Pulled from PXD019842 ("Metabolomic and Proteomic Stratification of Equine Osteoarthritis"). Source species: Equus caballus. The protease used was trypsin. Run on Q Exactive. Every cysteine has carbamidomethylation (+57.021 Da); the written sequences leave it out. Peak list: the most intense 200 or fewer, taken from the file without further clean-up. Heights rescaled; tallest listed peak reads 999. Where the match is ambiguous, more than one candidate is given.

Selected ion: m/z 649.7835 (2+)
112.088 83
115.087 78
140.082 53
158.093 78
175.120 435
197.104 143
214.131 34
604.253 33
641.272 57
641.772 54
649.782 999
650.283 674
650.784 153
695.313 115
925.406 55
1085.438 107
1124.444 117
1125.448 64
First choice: GRCTEGFNSDR
Confidence: fairly confident
Competing matches: none found
Molecular formula: C50H79N19O20S
Theoretical neutral mass: 1297.5469 Da
Mass error: +4.2 ppm
Intensity explained: 96%
Source protein: Vitronectin (VTN, F6V881)
Residues: 26-36
Stretches of unproven order: G1-R2, T4-E5, G6-D10
Fragment ions: prec++ = 649.782 | prec++ isotope = 650.283 | y1 = 175.120 | prec++ 2nd isotope = 650.784 | b2-NH3 = 197.104 | b10 = 1124.444 | y6 = 695.313 | y9 = 1085.438 | imm R-NH3 = 112.088 | y1-NH3 = 158.093 | b10 isotope = 1125.448 | prec-NH3++ = 641.272 | y8 = 925.406 | prec-NH3++ isotope = 641.772 | b2 = 214.131 | b5 = 604.253